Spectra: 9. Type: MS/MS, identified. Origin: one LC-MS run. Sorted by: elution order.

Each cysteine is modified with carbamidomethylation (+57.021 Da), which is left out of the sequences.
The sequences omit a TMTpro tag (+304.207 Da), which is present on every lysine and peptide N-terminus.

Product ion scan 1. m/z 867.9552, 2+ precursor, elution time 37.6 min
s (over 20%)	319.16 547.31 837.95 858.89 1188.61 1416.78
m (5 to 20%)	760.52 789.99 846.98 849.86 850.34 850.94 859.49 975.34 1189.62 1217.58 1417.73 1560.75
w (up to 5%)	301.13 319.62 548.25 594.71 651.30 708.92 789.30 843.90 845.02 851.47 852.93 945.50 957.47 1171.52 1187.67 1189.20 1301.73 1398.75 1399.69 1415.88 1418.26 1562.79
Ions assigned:
* 319.16 = y3 +GSR
* 547.31 = y5 +ID
* 975.34 = y9
* 1217.58 = y11 +LE
* 760.52 = b4
* 945.50 = b6 +GQ
* 1188.61 = b8 +QD
* 1301.73 = b9 +I
* 651.30 = b9++
* 1416.78 = b10 +D
* 708.92 = b10++
* 1560.75 = b12 +GS
* 301.13 = y3-H2O
* 957.47 = y9-H2O
* 1171.52 = b8-NH3
* 1398.75 = b10-H2O
* 1399.69 = b10-NH3
* 858.89 = precursor-H2O++
* 548.25 = y5 isotope
* 1417.73 = b10 isotope
Candidate sequences: {"GRLEGQQDIDGSR": "firm"}
Elemental formula: C64[13C]7H120N22[15N]2O26; Monoisotopic mass: 1733.8981 Da; Matched intensity: 72%; Source protein: Dihydrolipoamide dehydrogenase (KY5_5052, A0A291QE33)

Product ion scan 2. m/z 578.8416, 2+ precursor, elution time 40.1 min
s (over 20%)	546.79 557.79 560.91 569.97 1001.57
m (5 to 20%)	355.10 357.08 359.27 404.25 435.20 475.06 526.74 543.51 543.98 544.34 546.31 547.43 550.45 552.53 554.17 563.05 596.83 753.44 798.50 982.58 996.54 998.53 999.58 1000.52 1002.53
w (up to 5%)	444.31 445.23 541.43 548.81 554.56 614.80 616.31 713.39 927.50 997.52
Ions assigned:
* 359.27 = y3 +ALR
* 616.31 = y6 +GAE
* 753.44 = y7 +H
* 404.25 = b1 +V
* 798.50 = b5
* 982.58 = b7 +AL
* 569.97 = precursor-H2O++
Candidate sequences: {"VHGAEALR": "good"}
Elemental formula: C44[13C]7H86N14[15N]2O14; Monoisotopic mass: 1155.6685 Da; Matched intensity: 18%; Source protein: Suppressor of fused-like domain-containing protein (KY5_5265, A0A291QFP9)

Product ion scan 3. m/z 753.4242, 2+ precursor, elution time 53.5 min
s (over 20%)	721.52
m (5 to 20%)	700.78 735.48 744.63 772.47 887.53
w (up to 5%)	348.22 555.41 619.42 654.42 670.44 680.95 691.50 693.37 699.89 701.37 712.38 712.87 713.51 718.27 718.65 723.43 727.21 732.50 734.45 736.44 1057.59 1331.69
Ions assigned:
* 619.42 = y5
* 734.45 = y6 +D
* 772.47 = b4
* 887.53 = b5 +D
Candidate sequences: {"VRPDDVVM(ox)VR": "good"}
Elemental formula: C58[13C]7H113N17[15N]2O19S; Monoisotopic mass: 1504.8356 Da; Matched intensity: 12%; Source protein: Small ribosomal subunit protein uS4 (rpsD, A0A291Q476)

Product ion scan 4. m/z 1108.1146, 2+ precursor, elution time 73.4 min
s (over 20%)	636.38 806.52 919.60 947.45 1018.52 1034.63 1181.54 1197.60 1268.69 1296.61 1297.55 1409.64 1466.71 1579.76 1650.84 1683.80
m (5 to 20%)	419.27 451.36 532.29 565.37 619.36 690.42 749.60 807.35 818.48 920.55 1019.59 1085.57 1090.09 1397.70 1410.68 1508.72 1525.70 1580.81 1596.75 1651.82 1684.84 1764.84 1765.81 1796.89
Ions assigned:
* 451.36 = y1 +K
* 565.37 = y2 +N
* 636.38 = y3 +A
* 749.60 = y4 +I
* 806.52 = y5 +G
* 919.60 = y6 +L
* 1034.63 = y7 +D
* 1197.60 = y8 +Y
* 1268.69 = y9 +A
* 1397.70 = y10 +E
* 1525.70 = y11 +Q
* 1596.75 = y12 +A
* 1683.80 = y13 +S
* 1796.89 = y14 +I
* 419.27 = b1 +N
* 532.29 = b2 +I
* 619.36 = b3 +S
* 690.42 = b4 +A
* 818.48 = b5 +Q
* 947.45 = b6 +E
* 1018.52 = b7 +A
* 1181.54 = b8 +Y
* 1296.61 = b9 +D
* 1409.64 = b10 +L
* 1466.71 = b11 +G
* 1579.76 = b12 +I
* 1650.84 = b13 +A
* 1764.84 = b14 +N
* 1508.72 = y11-NH3
* 807.35 = y5 isotope
* 920.55 = y6 isotope
* 1019.59 = b7 isotope
* 1297.55 = b9 isotope
* 1410.68 = b10 isotope
* 1580.81 = b12 isotope
* 1651.82 = b13 isotope
* 1684.84 = y13 isotope
* 1765.81 = b14 isotope
Candidate sequences: {"NISAQEAYDLGIANK": "firm"}
Elemental formula: C85[13C]14H161N21[15N]4O31; Monoisotopic mass: 2214.2141 Da; Matched intensity: 98%; Source protein: Enoyl-CoA hydratase (KY5_5250c, A0A291QFD4)

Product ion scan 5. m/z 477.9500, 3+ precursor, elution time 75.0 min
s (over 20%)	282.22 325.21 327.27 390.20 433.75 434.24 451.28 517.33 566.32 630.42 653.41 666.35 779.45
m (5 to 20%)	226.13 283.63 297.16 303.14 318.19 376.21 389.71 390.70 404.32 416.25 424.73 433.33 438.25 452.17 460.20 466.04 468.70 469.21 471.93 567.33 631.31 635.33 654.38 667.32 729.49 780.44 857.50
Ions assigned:
* 451.28 = y1 +K
* 226.13 = y1++
* 566.32 = y2 +D
* 283.63 = y2++
* 653.41 = y3 +S
* 327.27 = y3++
* 404.32 = b1 +V
* 666.35 = b3 +FD
* 779.45 = b4 +I
* 390.20 = b4++
* 433.75 = b5++ +S
* 433.33 = y1-H2O
* 635.33 = y3-H2O
* 424.73 = b5-H2O++
* 376.21 = a1
* 471.93 = precursor-H2O+++
* 452.17 = y1 isotope
* 567.33 = y2 isotope
* 654.38 = y3 isotope
* 667.32 = b3 isotope
* 780.44 = b4 isotope
Candidate sequences: {"VFDISDK": "firm"}
Elemental formula: C53[13C]14H108N10[15N]4O19; Monoisotopic mass: 1430.8266 Da; Matched intensity: 70%; Source protein: Putative secreted protein (KY5_0950c, A0A291Q380)

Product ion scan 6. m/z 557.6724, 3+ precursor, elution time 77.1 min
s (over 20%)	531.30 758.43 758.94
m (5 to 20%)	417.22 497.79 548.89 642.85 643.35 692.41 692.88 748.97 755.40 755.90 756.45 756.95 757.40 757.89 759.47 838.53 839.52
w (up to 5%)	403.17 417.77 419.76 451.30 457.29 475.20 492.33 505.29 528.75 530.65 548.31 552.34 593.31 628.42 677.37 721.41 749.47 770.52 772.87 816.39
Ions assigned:
* 628.42 = y6
* 838.53 = y8 +PL
* 419.76 = y8++
* 497.79 = y9++ +R
* 548.31 = b2 +WG
* 677.37 = b3 +E
* 417.22 = b4++ +R
* 692.41 = b10++
* 748.97 = b11++ +L
* 531.30 = b2-NH3
* 839.52 = y8 isotope
Candidate sequences: {"WGERPLAAVVLR": "firm"}
Elemental formula: C71[13C]7H128N20[15N]2O18; Monoisotopic mass: 1669.9952 Da; Matched intensity: 49%; Source protein: 3-methylmercaptopropionyl-CoA ligase (DmdB) (KY5_3951c, A0A291QB85)

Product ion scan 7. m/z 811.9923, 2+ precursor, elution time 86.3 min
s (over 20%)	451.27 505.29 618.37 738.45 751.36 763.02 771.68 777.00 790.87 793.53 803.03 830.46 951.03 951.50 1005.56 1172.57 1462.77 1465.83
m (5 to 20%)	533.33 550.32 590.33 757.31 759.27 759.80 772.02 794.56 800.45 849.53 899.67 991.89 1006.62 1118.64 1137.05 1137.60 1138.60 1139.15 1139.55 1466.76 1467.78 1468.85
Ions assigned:
* 451.27 = y1 +K
* 550.32 = y2 +V
* 793.53 = y4 +GW
* 1005.56 = y6 +PD
* 1118.64 = y7 +L
* 505.29 = b2 +SL
* 618.37 = b3 +L
* 830.46 = b5 +PD
* 1172.57 = b8 +GWV
* 533.33 = y2-NH3
* 590.33 = a3
* 803.03 = precursor-H2O++
* 794.56 = y4 isotope
* 1006.62 = y6 isotope
Candidate sequences: {"SLLPDGWVK": "firm"}
Elemental formula: C64[13C]14H125N13[15N]4O19; Monoisotopic mass: 1621.9689 Da; Matched intensity: 47%; Source protein: HAD family hydrolase (KY5_2436c, A0A291Q7Q1)

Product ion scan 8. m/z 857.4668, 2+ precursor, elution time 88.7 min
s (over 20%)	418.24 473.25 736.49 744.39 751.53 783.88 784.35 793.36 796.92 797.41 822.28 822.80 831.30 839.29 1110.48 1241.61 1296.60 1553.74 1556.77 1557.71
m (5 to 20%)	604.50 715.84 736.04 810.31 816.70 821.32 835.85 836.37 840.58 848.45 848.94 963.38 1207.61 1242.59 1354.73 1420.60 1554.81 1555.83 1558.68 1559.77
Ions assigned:
* 473.25 = y5
* 963.38 = y10
* 1110.48 = y11 +F
* 1296.60 = y13 +SV
* 418.24 = b1 +L
* 604.50 = b3 +SV
* 751.53 = b4 +F
* 1241.61 = b9
* 1354.73 = b10 +L
* 831.30 = y9-H2O
* 1242.59 = b9 isotope
Candidate sequences: {"LSVFNGGFDLGGAR": "good"}
Elemental formula: C71[13C]7H121N19[15N]2O22; Monoisotopic mass: 1712.9171 Da; Matched intensity: 32%; Source protein: Putative regulator (KY5_2632, A0A291Q797)

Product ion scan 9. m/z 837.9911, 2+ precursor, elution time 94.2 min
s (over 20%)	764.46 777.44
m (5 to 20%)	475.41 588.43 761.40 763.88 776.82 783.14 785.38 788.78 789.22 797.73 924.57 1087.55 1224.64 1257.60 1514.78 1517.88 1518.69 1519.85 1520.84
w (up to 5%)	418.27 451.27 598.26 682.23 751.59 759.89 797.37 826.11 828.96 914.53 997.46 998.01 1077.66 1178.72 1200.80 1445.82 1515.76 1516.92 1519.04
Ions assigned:
* 451.27 = y1 +K
* 598.26 = y2 +F
* 761.40 = y3 +Y
* 924.57 = y4 +Y
* 1087.55 = y5 +Y
* 1200.80 = y6 +I
* 475.41 = b2 +GL
* 588.43 = b3 +I
* 751.59 = b4 +Y
* 914.53 = b5 +Y
* 1077.66 = b6 +Y
* 1224.64 = b7 +F
* 828.96 = precursor-H2O++
Candidate sequences: {"GLIYYYFK": "good"}
Elemental formula: C72[13C]14H125N11[15N]4O18; Monoisotopic mass: 1673.9678 Da; Matched intensity: 17%; Source protein: Transcriptional regulator, TetR family (KY5_1173c, A0A291Q383)

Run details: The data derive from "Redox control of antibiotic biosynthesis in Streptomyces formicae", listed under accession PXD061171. Origin (species): Streptomyces formicae. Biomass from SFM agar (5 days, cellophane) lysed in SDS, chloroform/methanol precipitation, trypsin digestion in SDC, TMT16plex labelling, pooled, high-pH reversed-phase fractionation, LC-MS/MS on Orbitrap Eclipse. Experimental condition: material: whole-cell biomass; medium: SFM agar; time: 5 days growth. Proteolytic enzyme: trypsin. These are CID spectra acquired on Orbitrap Eclipse. Expect fragment mass errors of up to 0.5 m/z.